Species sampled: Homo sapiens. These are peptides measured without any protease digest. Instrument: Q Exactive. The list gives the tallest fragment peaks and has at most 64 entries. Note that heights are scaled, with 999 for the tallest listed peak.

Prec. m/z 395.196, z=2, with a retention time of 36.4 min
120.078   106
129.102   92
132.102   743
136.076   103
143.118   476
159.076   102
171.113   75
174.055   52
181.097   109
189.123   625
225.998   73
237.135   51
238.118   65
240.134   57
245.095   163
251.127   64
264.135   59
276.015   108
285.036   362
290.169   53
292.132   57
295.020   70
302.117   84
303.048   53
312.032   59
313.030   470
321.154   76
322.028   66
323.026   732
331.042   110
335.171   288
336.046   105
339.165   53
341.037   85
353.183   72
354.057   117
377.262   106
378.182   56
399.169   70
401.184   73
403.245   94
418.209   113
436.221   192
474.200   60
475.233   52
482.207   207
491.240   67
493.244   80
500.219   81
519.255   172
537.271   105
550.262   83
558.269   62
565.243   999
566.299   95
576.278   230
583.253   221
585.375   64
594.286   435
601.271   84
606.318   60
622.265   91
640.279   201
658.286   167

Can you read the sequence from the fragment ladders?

The 2+ precursor ion, m/z 395.196, has neutral mass 788.377 Da.

y-ion ladder, read starting at the C-terminus, from H2O plus a proton (19.018):
y1 132.102: +113.084 = L/I
y2 189.123: +57.021 = G
y3 290.169: +101.046 = T
Step from the final y ion to the whole peptide (MH+): 499.22 = an open gap

b ladder, starting at 1.007 for a proton, read from the N-terminus:
b2 245.095: +244.088 = a gap that may be D + E, or M(+15.99) + P (this step gives no order)
b3 302.117: +57.022 = G
b4 399.169: +97.052 = P
b5 500.219: +101.050 = T
b7 658.286: +158.067 = a gap that may be A + S, or G + T (this step gives no order)
Going from the last b ion to the whole peptide (MH+ minus water): 113.09 = L/I

Combined: [244.088 Da]GPTTGL. These steps give only the mass of each gap. Read L as L or I.

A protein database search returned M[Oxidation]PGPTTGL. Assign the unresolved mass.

244.088: M[Oxidation]P, 244.088 by calculation
Its calculated mass is 788.374 Da, and the precursor gives 788.377.

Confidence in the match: firm
Peak labels:
  132.102 y1
  189.123 y2
  594.286 b7-CH4SO
  335.171 b4-CH4SO
  583.253 b6-H2O
  482.207 b5-H2O
  640.279 b7-H2O
  436.221 b5-CH4SO
  658.286 b7
  245.095 b2
  181.097 b2-CH4SO
  302.117 b3
  500.219 b5
  171.113 y2-H2O
  353.183 internal PGPT
  399.169 b4
  238.118 b3-CH4SO
  290.169 y3